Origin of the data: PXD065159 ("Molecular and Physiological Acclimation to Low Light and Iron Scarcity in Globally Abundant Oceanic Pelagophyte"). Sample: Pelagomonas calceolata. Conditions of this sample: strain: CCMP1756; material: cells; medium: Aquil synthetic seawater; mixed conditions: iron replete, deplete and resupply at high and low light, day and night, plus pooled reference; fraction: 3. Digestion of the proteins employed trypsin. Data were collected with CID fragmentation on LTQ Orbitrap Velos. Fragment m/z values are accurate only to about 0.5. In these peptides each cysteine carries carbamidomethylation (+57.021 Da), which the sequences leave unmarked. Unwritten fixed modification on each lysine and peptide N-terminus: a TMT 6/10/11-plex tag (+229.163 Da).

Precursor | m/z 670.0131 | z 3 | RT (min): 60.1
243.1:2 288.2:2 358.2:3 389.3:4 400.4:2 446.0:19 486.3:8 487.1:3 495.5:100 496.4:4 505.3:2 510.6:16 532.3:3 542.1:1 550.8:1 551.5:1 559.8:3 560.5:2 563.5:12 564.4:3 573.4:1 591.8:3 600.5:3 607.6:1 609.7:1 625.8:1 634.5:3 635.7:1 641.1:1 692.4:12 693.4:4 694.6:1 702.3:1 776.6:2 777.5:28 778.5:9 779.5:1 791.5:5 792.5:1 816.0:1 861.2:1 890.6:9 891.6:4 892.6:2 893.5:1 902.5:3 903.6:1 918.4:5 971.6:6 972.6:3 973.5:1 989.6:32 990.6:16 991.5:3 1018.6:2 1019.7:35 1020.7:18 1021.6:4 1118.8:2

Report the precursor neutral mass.
2007.017 Da, calculated as (m/z − 1.00728) × 3.

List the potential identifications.
AVYVDLEPTVCDEIR (0.99)

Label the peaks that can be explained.
y2 288.2; b2 400.4; b6 2+ 446.0; y8-H2O 2+ 486.3; y8 2+ 495.5; b7 2+ 510.6; y4 532.3; y9 2+ 559.8; b3 563.5; b3 isotope 564.4; b9-H2O 2+ 600.5; a4 634.5; y5 692.4; y5 isotope 693.4; b5 777.5; b5 isotope 778.5; y6 791.5; y6 isotope 792.5; b6 890.6; b6 isotope 891.6; y8-H2O 971.6; y8-H2O isotope 972.6; y8 989.6; y8 isotope 990.6; b7 1019.7; b7 isotope 1020.7

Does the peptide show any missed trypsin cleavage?
None were missed.

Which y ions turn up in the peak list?
y2, y4, y5, y6, y8 and y9.

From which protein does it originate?
Tubulin alpha chain (PECAL_2P15210, A0A8J2WWD7), residues 65 to 79 (other genes whose proteins hold it: 1).

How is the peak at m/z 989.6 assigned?
The peak at m/z 989.6 comes from y8, that is, the last 8 residues (PTVCDEIR), charge 1+.